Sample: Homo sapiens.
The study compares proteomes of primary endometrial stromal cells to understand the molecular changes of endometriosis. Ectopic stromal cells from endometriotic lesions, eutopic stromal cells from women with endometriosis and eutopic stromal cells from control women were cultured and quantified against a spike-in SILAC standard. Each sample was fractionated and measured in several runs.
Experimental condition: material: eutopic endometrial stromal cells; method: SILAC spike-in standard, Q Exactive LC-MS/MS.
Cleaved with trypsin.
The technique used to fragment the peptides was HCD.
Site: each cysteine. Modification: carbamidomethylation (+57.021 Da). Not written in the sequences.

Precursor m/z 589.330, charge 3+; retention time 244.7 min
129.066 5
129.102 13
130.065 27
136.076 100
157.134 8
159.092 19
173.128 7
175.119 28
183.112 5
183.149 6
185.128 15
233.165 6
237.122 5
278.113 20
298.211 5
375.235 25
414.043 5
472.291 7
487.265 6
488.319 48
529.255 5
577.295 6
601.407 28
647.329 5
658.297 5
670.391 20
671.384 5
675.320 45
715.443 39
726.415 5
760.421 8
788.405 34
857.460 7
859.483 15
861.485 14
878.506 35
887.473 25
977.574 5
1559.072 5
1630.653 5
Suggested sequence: QNRFEIVYNLLSLR at M+1
Posterior probability: 90%
Modifications: none
Share of listed intensity explained: 70%
Bond coverage: 8 of 13
Species: Homo sapiens
Precursor neutral mass: 1764.968 Da (M+1 peak)
Marked peaks: 175.119 = y1 +R, 375.235 = y3 +SL, 488.319 = y4 +L, 601.407 = y5 +L, 715.443 = y6 +N, 878.506 = y7 +Y, 977.574 = y8 +V, 675.320 = b5, 788.405 = b6 +I, 887.473 = b7 +V, 861.485 = y7-NH3, 529.255 = b4-NH3, 658.297 = b5-NH3, 647.329 = a5, 859.483 = a7, 278.113 = int(YN), 136.076 = Imm-Y